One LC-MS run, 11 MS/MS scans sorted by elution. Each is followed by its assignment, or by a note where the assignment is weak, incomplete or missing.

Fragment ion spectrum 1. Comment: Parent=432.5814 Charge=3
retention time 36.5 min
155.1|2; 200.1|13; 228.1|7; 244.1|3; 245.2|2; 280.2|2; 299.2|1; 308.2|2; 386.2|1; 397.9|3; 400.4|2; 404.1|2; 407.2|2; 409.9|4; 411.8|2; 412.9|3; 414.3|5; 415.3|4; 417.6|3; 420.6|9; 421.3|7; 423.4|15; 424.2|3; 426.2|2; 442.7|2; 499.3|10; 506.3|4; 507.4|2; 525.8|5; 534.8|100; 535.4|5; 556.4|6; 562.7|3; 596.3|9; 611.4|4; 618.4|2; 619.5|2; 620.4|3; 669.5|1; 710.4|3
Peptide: NIAIIAHVDHGK(+8.01)
How sure: 99%
Competing matches: nothing close
Observed mass: 1294.722 Da
Peak identities: {"442.7": "y8(2+)", "499.3": "y9(2+)", "534.8": "y10(2+)", "228.1": "b2", "596.3": "b6", "200.1": "a2"}

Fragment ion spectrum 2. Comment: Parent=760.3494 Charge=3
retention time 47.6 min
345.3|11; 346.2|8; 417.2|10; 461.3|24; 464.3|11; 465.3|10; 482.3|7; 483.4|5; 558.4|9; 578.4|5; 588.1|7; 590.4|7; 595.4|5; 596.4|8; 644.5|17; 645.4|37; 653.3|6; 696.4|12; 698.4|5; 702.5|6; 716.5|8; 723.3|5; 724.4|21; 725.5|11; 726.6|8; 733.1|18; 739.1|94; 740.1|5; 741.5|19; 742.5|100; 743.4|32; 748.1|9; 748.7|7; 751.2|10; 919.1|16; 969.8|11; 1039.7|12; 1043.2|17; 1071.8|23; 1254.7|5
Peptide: HGM(+15.99)TPIIC(+57.02)VGETDEER(+10.01)ESGK(+8.01)
How sure: 80%
Competing matches: nothing close
Observed mass: 2278.026 Da
Peak identities: {"723.3": "y6", "1254.7": "y11", "919.1": "y16(2+)", "969.8": "y17(2+)", "1043.2": "y18(2+)", "1071.8": "y19(2+)", "653.3": "b6", "590.4": "y10-H2O(2+)"}

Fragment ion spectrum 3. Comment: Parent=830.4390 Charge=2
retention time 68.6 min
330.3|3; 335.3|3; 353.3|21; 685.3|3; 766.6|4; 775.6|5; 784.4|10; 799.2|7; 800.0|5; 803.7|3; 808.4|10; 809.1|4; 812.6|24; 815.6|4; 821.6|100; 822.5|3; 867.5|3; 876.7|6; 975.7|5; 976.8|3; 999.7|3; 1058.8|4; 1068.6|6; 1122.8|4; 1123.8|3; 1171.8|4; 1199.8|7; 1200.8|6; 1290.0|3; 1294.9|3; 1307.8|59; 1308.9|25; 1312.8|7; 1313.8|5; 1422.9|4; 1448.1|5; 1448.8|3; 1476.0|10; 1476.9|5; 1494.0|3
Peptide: R(+10.01)ADGQFVTGGSILYR(+10.01)
How sure: 99%
Competing matches: nothing close
Observed mass: 1658.863 Da
Peak identities: {"775.6": "y7", "876.7": "y8", "975.7": "y9", "1122.8": "y10", "1307.8": "y12", "1422.9": "y13", "1494.0": "y14", "353.3": "b3", "685.3": "b6", "784.4": "b7", "999.7": "b10", "1199.8": "b12", "1312.8": "b13", "1476.0": "b14", "330.3": "y2-H2O", "1290.0": "y12-H2O", "335.3": "b3-H2O", "766.6": "b7-H2O", "867.5": "b8-H2O", "1068.6": "b11-H2O", "1294.9": "b13-H2O", "1171.8": "a12", "821.6": "prec-H2O(2+)", "976.8": "y9 iso1", "1123.8": "y10 iso1", "1200.8": "b12 iso1", "1308.9": "y12 iso1", "1313.8": "b13 iso1"}

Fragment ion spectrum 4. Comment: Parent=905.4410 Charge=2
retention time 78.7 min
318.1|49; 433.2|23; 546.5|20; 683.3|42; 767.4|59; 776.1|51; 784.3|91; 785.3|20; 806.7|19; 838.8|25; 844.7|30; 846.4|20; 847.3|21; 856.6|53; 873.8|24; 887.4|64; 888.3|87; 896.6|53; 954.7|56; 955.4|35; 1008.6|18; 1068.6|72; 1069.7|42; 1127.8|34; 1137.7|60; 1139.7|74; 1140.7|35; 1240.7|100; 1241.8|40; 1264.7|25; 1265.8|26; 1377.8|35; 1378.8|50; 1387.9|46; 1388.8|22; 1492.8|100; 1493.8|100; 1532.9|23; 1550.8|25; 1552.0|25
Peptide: VC(+57.02)YFTANGITHIDYK(+8.01)
How sure: 99%
Competing matches: nothing close
Observed mass: 1808.867 Da
Peak identities: {"318.1": "y2", "433.2": "y3", "546.5": "y4", "683.3": "y5", "784.3": "y6", "954.7": "y8", "1068.6": "y9", "1139.7": "y10", "1240.7": "y11", "1387.9": "y12", "1550.8": "y13", "776.1": "y13(2+)", "1127.8": "b10", "1264.7": "b11", "1377.8": "b12", "1492.8": "b13", "1532.9": "y13-H2O", "1008.6": "b9-H2O", "896.6": "prec-H2O(2+)", "785.3": "y6 iso1", "1069.7": "y9 iso1", "1140.7": "y10 iso1", "1241.8": "y11 iso1", "1388.8": "y12 iso1", "1493.8": "b13 iso1", "1552.0": "y13 iso1"}

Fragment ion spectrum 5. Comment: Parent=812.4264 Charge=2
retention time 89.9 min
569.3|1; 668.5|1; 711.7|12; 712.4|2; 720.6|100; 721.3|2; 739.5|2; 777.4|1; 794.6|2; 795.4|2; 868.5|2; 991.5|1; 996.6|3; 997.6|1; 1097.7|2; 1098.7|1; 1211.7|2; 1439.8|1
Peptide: ALPMNTGAEAVETALK(+8.01)
How sure: 99%
Competing matches: nothing close
Observed mass: 1622.838 Da
Peak identities: {"569.3": "y5", "996.6": "y10", "1097.7": "y11", "1211.7": "y12", "720.6": "y14(2+)", "711.7": "y14-H2O(2+)", "997.6": "y10 iso1", "1098.7": "y11 iso1"}

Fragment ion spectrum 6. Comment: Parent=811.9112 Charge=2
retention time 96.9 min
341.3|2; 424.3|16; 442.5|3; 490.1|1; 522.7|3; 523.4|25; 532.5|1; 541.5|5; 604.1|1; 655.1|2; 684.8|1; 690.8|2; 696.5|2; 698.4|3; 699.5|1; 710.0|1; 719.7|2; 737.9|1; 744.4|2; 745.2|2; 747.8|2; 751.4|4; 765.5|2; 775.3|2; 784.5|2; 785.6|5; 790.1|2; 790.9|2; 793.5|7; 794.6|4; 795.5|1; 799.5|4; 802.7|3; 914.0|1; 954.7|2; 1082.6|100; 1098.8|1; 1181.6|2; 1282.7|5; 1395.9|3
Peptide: (+57.02)-AVITVPAYFNDAER
How sure: 85%
Competing matches: nothing close
Observed mass: 1621.808 Da
Peak identities: {"751.4": "y6", "1082.6": "y9", "1181.6": "y10", "1282.7": "y11", "1395.9": "y12", "698.4": "y12(2+)", "442.5": "b4", "541.5": "b5", "424.3": "b4-H2O", "523.4": "b5-H2O"}

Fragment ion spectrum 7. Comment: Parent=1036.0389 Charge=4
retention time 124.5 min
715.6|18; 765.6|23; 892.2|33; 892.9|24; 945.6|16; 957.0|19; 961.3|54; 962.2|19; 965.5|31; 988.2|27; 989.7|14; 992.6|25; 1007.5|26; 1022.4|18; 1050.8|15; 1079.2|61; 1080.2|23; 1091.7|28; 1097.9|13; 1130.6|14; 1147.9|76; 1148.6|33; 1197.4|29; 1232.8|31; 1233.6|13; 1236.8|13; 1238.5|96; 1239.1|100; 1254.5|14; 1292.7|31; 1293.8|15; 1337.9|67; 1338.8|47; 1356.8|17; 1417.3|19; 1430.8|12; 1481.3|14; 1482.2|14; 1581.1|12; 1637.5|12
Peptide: DAIKPNLVQSIEGTPALVHGGPFANIAHGC(+57.02)NSILATETAR with an M+1 precursor
How sure: 85%
Competing matches: nothing close
Observed mass: 4140.126 Da (M+1 peak)
Peak identities: {"961.3": "y9", "1292.7": "y12", "715.6": "y13(2+)", "1050.8": "y20(2+)", "1079.2": "y21(2+)", "1147.9": "y22(2+)", "765.6": "y22(3+)", "1197.4": "y23(2+)", "1337.9": "y26(2+)", "892.2": "y26(3+)", "1481.3": "y29(2+)", "988.2": "y29(3+)", "1238.5": "y36(3+)", "992.6": "b19(2+)", "1097.9": "b22(2+)", "962.2": "y9 iso1", "1293.8": "y12 iso1"}

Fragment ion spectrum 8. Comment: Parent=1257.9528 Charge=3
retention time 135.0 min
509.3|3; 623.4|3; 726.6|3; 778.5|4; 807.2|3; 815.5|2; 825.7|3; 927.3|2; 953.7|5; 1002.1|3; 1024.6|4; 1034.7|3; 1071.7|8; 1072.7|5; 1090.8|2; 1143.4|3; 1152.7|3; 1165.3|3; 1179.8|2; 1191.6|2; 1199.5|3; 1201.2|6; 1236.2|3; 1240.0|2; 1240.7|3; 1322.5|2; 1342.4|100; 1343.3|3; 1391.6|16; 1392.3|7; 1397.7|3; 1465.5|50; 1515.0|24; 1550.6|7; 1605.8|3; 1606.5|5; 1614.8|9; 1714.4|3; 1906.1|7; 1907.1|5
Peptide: GSVTSIQAVFVPADDYTDPAPATAFAHLDATTNLER(+10.01)
How sure: 90%
Competing matches: nothing close
Observed mass: 3770.837 Da
Peak identities: {"1397.7": "y12", "1906.1": "y18", "953.7": "y18(2+)", "1342.4": "y25(2+)", "1391.6": "y26(2+)", "1465.5": "y27(2+)", "1550.6": "y29(2+)", "1714.4": "y32(2+)", "1152.7": "b23(2+)", "1024.6": "y9-H2O", "1002.1": "y19-H2O(2+)", "1191.6": "y22-H2O(2+)", "1071.7": "b11-H2O", "1240.7": "b13-NH3", "815.5": "a9", "1515.0": "y28(2+) or b30(2+)", "1907.1": "y18 iso1"}

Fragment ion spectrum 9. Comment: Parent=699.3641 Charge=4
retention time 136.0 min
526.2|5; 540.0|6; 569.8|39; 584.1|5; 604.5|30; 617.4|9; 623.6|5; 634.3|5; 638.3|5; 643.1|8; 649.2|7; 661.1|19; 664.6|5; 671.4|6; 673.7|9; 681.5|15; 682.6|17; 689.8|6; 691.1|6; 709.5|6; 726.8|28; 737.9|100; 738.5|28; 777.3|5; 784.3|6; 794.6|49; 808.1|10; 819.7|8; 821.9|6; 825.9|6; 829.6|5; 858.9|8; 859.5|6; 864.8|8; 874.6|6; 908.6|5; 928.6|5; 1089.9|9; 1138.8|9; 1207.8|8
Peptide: DSEIDK(+8.01)VLGLELGADDYVTK(+8.01)PFSTR(+10.01)
How sure: 90%
Competing matches: nothing close
Observed mass: 2793.427 Da
Peak identities: {"617.4": "y5", "673.7": "y11(2+)", "709.5": "y12(2+)", "737.9": "y13(2+)", "794.6": "y14(2+)", "858.9": "y15(2+)", "908.6": "b8", "540.0": "b10(2+)", "1207.8": "b11", "604.5": "b11(2+)", "661.1": "b12(2+)", "1089.9": "b20(2+)", "726.8": "b20(3+)", "808.1": "b22(3+)", "777.3": "b7-H2O"}

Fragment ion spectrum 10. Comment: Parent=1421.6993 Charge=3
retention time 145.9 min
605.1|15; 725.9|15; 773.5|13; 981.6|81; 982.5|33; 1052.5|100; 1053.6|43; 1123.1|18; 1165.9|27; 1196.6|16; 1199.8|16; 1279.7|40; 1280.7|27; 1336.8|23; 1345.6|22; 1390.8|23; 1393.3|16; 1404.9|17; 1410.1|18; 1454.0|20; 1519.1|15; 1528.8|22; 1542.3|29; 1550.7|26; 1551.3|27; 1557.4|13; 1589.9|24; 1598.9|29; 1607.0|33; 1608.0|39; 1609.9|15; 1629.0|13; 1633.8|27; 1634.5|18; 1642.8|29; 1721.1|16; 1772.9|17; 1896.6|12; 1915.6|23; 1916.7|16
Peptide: TTDVTGVVHLPEGTEMVM(+15.99)PGDNVEMTVELIAPIAIEDGTR(+10.01)
How sure: 25%
Competing matches: TTDVTGVVHLPEGTEM(+15.99)VMPGDNVEMTVELIAPIAIEDGTR(+10.01) [20%]; TTDVTGVVHLPEGTEMVMPGDNVEM(+15.99)TVELIAPIAIEDGTR(+10.01) [10%]
These differ only in where the modification sits.
Observed mass: 4262.076 Da
Peak identities for the leading candidate: {"981.6": "y9", "1052.5": "y10", "1165.9": "y11", "1608.0": "y15", "773.5": "b8", "1390.8": "y13-NH3", "1589.9": "y15-H2O", "1721.1": "y16-H2O", "982.5": "y9 iso1", "1053.6": "y10 iso1"}

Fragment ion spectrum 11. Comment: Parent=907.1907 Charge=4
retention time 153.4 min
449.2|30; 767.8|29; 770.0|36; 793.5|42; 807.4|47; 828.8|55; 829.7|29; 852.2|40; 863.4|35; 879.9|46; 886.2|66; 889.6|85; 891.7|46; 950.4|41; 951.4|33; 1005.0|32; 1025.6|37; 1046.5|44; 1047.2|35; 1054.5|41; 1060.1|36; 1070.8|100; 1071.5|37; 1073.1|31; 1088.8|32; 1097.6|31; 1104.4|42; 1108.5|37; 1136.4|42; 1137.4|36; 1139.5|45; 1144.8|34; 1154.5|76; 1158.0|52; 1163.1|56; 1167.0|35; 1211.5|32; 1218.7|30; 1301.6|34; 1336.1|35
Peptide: IK(+8.01)NENANAATALTDVTTQFVTIFESMDNEYMK(+8.01)
How sure: 60%
Competing matches: nothing close
Observed mass: 3624.734 Da
Peak identities: {"449.2": "y3", "807.4": "y6", "1025.6": "y8", "1154.5": "y9", "1301.6": "y10", "1046.5": "y17(2+)", "863.4": "b8", "767.8": "b15(2+)", "1163.1": "b22(2+)"}

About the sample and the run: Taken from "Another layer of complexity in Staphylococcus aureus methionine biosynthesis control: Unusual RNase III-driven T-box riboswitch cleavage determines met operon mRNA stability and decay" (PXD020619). Sample species: Staphylococcus aureus subsp. aureus str. Newman. Protein digestion was performed with trypsin. The experiment used CID for fragmentation. Fragment tolerance: 0.5 m/z.